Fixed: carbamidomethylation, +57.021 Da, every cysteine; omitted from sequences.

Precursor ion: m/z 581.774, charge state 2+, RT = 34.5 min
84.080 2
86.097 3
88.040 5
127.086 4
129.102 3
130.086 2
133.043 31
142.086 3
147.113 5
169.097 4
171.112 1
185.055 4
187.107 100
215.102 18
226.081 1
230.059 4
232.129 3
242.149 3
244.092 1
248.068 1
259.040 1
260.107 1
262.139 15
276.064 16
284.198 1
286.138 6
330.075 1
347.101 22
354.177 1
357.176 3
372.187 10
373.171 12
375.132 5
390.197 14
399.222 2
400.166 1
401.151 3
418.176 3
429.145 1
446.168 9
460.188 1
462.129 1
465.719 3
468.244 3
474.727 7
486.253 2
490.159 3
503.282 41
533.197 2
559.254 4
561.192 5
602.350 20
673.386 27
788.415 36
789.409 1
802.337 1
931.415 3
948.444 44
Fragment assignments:
imm K-NH3: 84.080
imm L/I: 86.097
a1: 88.040
y1-H2O: 129.102
y1-NH3: 130.086
imm C(cam): 133.043
y1: 147.113
internal AV: 171.112
a2: 187.107
b2: 215.102
internal LQ: 242.149
internal QD: 244.092
internal CD-CO: 248.068
internal VC: 260.107
y2: 262.139
internal CD: 276.064
internal AVL: 284.198
internal DAV: 286.138
internal CDA: 347.101
internal LQD: 357.176
y3-H2O: 372.187
y3-NH3: 373.171
b3: 375.132
y3: 390.197
internal DAVL: 399.222
internal VCDA: 446.168
y8-H2O++: 465.719
y8++: 474.727
y4-NH3: 486.253
b4: 490.159
y4: 503.282
a5: 533.197
b5: 561.192
y5: 602.350
y6: 673.386
y7: 788.415
y8-NH3: 931.415
y8: 948.444
First choice: DVCDAVLQDK (0.99)
Elemental formula: C47H79N13O19S; Theoretical neutral mass: 1161.5336 Da; Matched intensity: 91%; Backbone bonds with an ion: 8 of 9; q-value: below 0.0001; From protein: J domain-containing protein (SMACR_07415, A0A8S8ZLT3); Neutral mass: 1161.533 Da; Residues whose order the peaks leave open: D1-V2

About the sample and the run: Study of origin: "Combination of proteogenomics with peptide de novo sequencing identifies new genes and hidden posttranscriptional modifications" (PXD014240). Taxonomy: Sordaria macrospora. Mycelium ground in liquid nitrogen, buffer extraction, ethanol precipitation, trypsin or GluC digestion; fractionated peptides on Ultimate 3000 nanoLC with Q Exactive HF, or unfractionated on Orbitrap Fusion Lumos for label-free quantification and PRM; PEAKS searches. Recorded for this sample: strain: R19027 (wild type); genotype: wild type; genome: PRJNA391581; material: mycelium; time: 7 days; medium: BMM liquid medium; method: trypsin digestion, pH 8. The protein sample was treated with trypsin for digestion.